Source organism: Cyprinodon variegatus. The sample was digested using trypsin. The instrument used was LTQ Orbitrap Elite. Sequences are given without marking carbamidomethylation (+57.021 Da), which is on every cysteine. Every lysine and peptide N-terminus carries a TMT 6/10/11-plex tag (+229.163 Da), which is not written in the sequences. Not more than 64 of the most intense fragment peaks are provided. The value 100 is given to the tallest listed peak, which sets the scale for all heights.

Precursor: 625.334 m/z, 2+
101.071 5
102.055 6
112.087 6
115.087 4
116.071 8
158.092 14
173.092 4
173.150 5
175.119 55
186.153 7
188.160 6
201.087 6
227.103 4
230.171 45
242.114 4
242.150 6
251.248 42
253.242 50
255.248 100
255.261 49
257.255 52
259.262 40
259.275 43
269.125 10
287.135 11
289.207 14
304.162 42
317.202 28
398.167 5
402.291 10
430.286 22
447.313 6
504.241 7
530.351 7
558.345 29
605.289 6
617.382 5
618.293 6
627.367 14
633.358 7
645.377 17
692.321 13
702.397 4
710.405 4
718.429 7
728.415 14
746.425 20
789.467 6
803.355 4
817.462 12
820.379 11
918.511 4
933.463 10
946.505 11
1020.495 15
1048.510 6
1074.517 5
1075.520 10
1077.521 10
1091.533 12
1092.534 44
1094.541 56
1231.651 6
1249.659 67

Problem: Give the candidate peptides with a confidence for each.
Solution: SLQSTAEER
Conf.: secure, 99%

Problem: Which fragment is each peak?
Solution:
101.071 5 Q immonium
102.055 6 E immonium
112.087 6 R-NH3 immonium
115.087 4 none
116.071 8 none
158.092 14 y1-NH3
173.092 4 none
173.150 5 none
175.119 55 y1
186.153 7 none
188.160 6 none
201.087 6 none
227.103 4 none
230.171 45 cleaved tag
242.114 4 none
242.150 6 none
251.248 42 none
253.242 50 none
255.248 100 none
255.261 49 none
257.255 52 none
259.262 40 none
259.275 43 none
269.125 10 none
287.135 11 y2-NH3
289.207 14 a1
304.162 42 y2
317.202 28 b1
398.167 5 none
402.291 10 a2
430.286 22 b2
447.313 6 none
504.241 7 y4
530.351 7 a3
558.345 29 b3
605.289 6 y5
617.382 5 a4
618.293 6 none
627.367 14 b4-H2O
633.358 7 none
645.377 17 b4
692.321 13 y6
702.397 4 none
710.405 4 none
718.429 7 a5
728.415 14 b5-H2O
746.425 20 b5
789.467 6 a6
803.355 4 y7-NH3
817.462 12 b6
820.379 11 y7
918.511 4 a7
933.463 10 y8
946.505 11 b7
1020.495 15 none
1048.510 6 none
1074.517 5 none
1075.520 10 none
1077.521 10 none
1091.533 12 none
1092.534 44 none
1094.541 56 none
1231.651 6 none
1249.659 67 prec